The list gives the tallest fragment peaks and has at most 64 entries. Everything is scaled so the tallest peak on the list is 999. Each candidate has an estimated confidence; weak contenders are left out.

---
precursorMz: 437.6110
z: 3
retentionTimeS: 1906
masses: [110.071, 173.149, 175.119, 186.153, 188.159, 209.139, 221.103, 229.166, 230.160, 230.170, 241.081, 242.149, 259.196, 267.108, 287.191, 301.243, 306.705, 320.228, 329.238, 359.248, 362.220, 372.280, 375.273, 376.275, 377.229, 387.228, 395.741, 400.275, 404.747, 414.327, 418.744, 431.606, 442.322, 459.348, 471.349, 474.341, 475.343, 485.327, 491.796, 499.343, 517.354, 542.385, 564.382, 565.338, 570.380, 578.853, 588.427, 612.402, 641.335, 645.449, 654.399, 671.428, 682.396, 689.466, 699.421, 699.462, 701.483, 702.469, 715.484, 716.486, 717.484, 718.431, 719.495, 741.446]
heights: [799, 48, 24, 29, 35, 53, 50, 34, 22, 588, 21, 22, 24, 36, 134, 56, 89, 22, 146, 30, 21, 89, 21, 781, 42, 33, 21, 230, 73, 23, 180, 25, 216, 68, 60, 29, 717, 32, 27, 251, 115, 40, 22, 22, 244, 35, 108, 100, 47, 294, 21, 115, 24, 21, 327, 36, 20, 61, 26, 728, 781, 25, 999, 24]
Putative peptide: [TMT6plex]-VLQEHVK[TMT6plex]
Conf.: secure, 99%
Modifications: a TMT 6/10/11-plex tag on the N-terminus and a TMT 6/10/11-plex tag on K7; Chemical formula: C54[13C]8H105N13[15N]2O15; Calculated mass: 1309.8124 Da; Mass error: -0.9 ppm; Share of listed intensity explained: 49%; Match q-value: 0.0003; Protein match: Acyl-coenzyme A synthetase ACSM2, mitochondrial (Acsm2, Q8K0L3); Location: 527-533; Taxon: Mus musculus
Fragment matches: 376.275 y1 | 475.343 y2 | 612.402 y3 | 306.705 y3^2 | 741.446 y4 | 491.796 y6^2 | 329.238 b1 | 442.322 b2 | 570.380 b3 | 699.421 b4 | 418.744 b5^2 | 359.248 y1-NH3 | 362.220 y4-H2O^2 | 682.396 b4-NH3 | 301.243 a1 | 414.327 a2 | 542.385 a3 | 671.428 a4 | 431.606 precursor-H2O^3 | 242.149 int LQ | 267.108 int EH | 110.071 imm(H) | 230.170 intact tag

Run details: Organism(s): Mus musculus. Recorded for this sample: strain: C57BL/6N; sex: male and female mixed in TMT set. Digestion: trypsin. Data were collected with HCD fragmentation on Orbitrap Exploris 240.